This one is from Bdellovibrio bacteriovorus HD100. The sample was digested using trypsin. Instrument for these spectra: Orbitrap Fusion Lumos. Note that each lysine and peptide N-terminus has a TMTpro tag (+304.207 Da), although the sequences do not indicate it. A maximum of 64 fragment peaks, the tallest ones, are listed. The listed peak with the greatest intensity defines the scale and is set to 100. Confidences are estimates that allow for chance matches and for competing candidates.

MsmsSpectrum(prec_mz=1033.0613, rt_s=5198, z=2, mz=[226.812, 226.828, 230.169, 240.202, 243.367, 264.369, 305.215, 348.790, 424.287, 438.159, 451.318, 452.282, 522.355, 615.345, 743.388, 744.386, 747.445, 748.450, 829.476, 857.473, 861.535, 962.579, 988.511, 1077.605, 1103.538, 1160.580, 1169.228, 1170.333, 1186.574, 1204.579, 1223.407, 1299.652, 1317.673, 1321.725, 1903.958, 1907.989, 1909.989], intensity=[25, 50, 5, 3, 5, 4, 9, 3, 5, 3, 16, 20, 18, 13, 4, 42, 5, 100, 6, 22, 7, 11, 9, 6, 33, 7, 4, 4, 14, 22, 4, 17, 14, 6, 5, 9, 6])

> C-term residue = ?
Lysine, written K.

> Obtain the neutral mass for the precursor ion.
Take the m/z, subtract 1.00728, multiply what remains by 2, and you get 2064.108 Da.

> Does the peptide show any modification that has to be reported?
No, there is none to report.

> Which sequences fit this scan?
FYEIMDTIPEAK (0.99)

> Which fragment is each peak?
y1+ 451.318; y2+ 522.355; y4+ 748.450; y5+ 861.535; y6+ 962.579; y7+ 1077.605; y9+ 1321.725; b1+ 452.282; b2+ 615.345; b3+ 744.386; b4+ 857.473; b5+ 988.511; b6+ 1103.538; b7+ 1204.579; b8+ 1317.673; b7-H2O+ 1186.574; b8-H2O+ 1299.652; a1+ 424.287; a4+ 829.476; tag ion 305.215

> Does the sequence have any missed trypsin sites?
No missed cleavages.

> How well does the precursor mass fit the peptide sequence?
m/z calculated: 1033.0622. Resulting error: -0.9 ppm.

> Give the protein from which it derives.
Putative globin (Bd2638, Q6MJX8), residues 24 to 35.